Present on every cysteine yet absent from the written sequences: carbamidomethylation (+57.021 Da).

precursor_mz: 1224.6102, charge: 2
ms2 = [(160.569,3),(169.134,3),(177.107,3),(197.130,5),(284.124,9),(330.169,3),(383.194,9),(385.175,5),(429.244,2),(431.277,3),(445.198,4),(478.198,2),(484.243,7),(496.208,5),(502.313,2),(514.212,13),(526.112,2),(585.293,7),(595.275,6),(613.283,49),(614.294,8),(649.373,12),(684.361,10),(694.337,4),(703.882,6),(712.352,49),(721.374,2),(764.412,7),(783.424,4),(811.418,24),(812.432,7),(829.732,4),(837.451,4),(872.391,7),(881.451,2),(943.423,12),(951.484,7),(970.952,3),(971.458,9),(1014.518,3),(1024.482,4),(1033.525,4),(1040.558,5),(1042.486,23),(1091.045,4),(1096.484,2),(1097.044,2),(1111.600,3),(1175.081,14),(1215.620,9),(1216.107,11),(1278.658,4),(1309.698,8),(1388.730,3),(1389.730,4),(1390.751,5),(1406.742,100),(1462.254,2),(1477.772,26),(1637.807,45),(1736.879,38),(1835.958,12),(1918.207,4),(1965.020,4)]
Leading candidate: VPADTEVVCAPPTAYIDFARQK
Confidence: confident
Modified residues: only the fixed ones
Precursor mass error: -3.9 ppm
Share of listed intensity explained: 83%
Bond coverage: 17 of 21
From protein: Triosephosphate isomerase (TPI1, P60174)
Residues: 34-55
Species: Homo sapiens
Marked peaks: 169.13 -> a2, 197.13 -> b2, 284.12 -> internal PAD, 330.17 -> internal TEV, 383.19 -> b4, 385.18 -> internal PADT, 431.28 -> y3, 445.20 -> internal DTEV, 484.24 -> b5, 502.31 -> y4, 585.29 -> a6, 595.28 -> b6-H2O, 613.28 -> b6, 649.37 -> y5, 684.36 -> a7, 694.34 -> b7-H2O, 703.88 -> y12++, 712.35 -> b7, 764.41 -> y6, 783.42 -> a8, 811.42 -> b8, 971.46 -> b9, 1024.48 -> b10-H2O, 1033.53 -> y18++, 1040.56 -> y8, 1042.49 -> b10, 1091.05 -> y19++, 1111.60 -> y9, 1175.08 -> y21++, 1215.62 -> precursor-H2O++, 1216.11 -> precursor-NH3++, 1309.70 -> y11, 1388.73 -> y12-H2O, 1389.73 -> y12-NH3, 1406.74 -> y12, 1477.77 -> y13, 1637.81 -> y14, 1736.88 -> y15, 1835.96 -> y16, 1965.02 -> y17

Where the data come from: The sample is from Homo sapiens. The digesting enzyme was trypsin. Precursors were fragmented using HCD.